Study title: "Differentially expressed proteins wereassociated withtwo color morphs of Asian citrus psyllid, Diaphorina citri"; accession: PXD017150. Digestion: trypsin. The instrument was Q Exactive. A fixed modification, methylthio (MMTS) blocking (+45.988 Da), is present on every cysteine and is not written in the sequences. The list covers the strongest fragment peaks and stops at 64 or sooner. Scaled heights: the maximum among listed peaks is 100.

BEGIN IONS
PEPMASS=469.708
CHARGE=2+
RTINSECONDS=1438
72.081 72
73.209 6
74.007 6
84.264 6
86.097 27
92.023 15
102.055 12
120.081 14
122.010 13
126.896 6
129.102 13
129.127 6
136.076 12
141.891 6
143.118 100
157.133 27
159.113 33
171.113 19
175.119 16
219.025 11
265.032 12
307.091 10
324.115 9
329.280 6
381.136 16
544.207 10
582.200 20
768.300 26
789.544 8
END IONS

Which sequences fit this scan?
#1 AVSVEECR, probability 0.99

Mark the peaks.
* 72.08 = imm(V)
* 102.06 = imm(E)
* 143.12 = a2
* 171.11 = b2
* 175.12 = y1
* 307.09 = y2-NH3
* 324.12 = y2
* 582.20 = y4
* 768.30 = y6

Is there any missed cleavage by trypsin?
The peptide contains none.

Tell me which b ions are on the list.
b2.

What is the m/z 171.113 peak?
For m/z 171.113, the assignment is b2: the first 2 residues (AV), charge 1+.